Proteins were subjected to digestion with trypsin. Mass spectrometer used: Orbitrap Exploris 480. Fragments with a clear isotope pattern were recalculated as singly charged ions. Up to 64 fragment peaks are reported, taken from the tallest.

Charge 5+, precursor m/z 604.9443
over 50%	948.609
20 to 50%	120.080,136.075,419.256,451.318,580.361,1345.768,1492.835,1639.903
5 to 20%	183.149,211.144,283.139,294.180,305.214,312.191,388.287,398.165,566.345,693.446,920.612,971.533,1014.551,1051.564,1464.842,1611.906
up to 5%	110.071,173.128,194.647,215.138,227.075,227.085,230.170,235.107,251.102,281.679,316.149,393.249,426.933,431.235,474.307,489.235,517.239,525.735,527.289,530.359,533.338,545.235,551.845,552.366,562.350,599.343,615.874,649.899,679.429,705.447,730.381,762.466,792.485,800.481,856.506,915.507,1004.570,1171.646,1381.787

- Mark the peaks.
  y_1 451.318; y_2 580.361; y_3 693.446; y_4 856.506; y_5 971.533; y_7 1171.646; y_9 1381.787; b_1 419.256; b_3 948.609; b_5(2+) 551.845; b_6(2+) 615.874; b_7 1345.768; b_8 1492.835; b_9 1639.903; y_2-18 562.350; y_2-18(2+) 281.679; y_6-17(2+) 527.289; a_3 920.612; a_8 1464.842; a_9 1611.906; internal PL-28 183.149; internal PL 211.144; internal LT 215.138; internal PGQ 283.139; internal PLT-18 294.180; internal PLT 312.191; internal TVD 316.149; internal PGQD 398.165; internal PK(tmtpro) 530.359; internal PGQDF 545.235; immonium F 120.080; immonium Y 136.075; whole tag 305.214

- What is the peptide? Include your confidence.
  (tmtpro)-NPK(tmtpro)PGQDFFPLTVDYLEK(tmtpro) (0.99)

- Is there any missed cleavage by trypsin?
  None.